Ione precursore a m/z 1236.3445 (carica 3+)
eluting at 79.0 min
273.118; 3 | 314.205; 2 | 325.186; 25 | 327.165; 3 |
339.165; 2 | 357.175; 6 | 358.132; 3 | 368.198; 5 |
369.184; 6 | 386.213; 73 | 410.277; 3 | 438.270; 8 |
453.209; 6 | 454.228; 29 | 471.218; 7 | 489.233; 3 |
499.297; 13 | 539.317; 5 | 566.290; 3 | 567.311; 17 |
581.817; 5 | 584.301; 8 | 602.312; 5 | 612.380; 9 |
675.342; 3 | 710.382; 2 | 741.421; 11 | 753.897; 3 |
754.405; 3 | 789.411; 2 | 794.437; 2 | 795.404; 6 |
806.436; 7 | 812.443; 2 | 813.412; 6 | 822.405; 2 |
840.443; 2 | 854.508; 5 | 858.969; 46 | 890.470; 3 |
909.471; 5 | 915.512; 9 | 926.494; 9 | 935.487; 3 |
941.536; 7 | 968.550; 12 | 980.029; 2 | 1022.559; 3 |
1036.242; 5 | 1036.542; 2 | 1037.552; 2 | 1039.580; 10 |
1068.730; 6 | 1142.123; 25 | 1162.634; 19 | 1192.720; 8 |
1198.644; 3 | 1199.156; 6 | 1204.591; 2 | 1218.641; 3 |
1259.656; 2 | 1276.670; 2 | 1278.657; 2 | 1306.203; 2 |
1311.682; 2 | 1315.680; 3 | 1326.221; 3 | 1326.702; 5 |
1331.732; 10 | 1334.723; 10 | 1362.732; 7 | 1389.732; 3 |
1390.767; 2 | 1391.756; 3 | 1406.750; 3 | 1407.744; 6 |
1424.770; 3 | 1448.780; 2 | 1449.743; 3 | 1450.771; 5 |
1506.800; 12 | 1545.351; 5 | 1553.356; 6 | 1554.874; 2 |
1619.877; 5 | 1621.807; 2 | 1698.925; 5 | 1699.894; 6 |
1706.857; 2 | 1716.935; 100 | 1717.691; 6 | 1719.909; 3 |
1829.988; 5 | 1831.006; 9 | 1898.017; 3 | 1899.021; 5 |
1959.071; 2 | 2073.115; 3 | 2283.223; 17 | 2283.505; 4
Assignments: 386.213 is y3+ | 499.297 is y4+ | 612.380 is y5+ | 741.421 is y6+ | 854.508 is y7+ | 968.550 is y8+ | 1162.634 is y9+ | 581.817 is y9++ | 1362.732 is y11+ | 1506.800 is y13+ | 753.897 is y13++ | 1619.877 is y14+ | 1716.935 is y15+ | 858.969 is y15++ | 1829.988 is y16+ | 915.512 is y16++ | 1959.071 is y17+ | 980.029 is y17++ | 2073.115 is y18+ | 2283.223 is y20+ | 1142.123 is y20++ | 1306.203 is y23++ | 1334.723 is y24++ | 1553.356 is y28++ | 1198.644 is y34+++ | 314.205 is b3+ | 602.312 is b7+ | 812.443 is b9+ | 926.494 is b10+ | 1039.580 is b11+ | 1311.682 is b14+ | 1424.770 is b15+ | 369.184 is y3-NH3+ | 1698.925 is y15-H2O+ | 1699.894 is y15-NH3+ | 1326.221 is y24-NH3++ | 584.301 is b7-H2O+ | 794.437 is b9-H2O+ | 909.471 is b10-NH3+ | 1022.559 is b11-NH3+ | 1406.750 is b15-H2O+ | 1407.744 is b15-NH3+ | 273.118 is internal GNT | 325.186 is internal PLN | 339.165 is internal LNE-H2O | 357.175 is internal LNE | 438.270 is internal PLNI | 454.228 is internal PLNE | 567.311 is internal PLNEI | 754.405 is y13++ 13C | 1831.006 is y16+ 13C
Assignment: ILSGSGSPLNIGNTLPLNEIPLGSSIH[Carbamidomethyl]NIELIPNR [90%]
Modifications: carbamidomethylation on H27
Formula: C163H272N46O52
Theoretical neutral mass: 3706.0054 Da
Observed mass: 3706.012 Da

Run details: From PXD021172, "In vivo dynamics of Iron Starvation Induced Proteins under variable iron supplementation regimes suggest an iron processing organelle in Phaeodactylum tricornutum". The sample comes from Phaeodactylum tricornutum. Conditions of this sample: material: cells. The sample was digested using trypsin. Note that the instrument was Q Exactive Plus.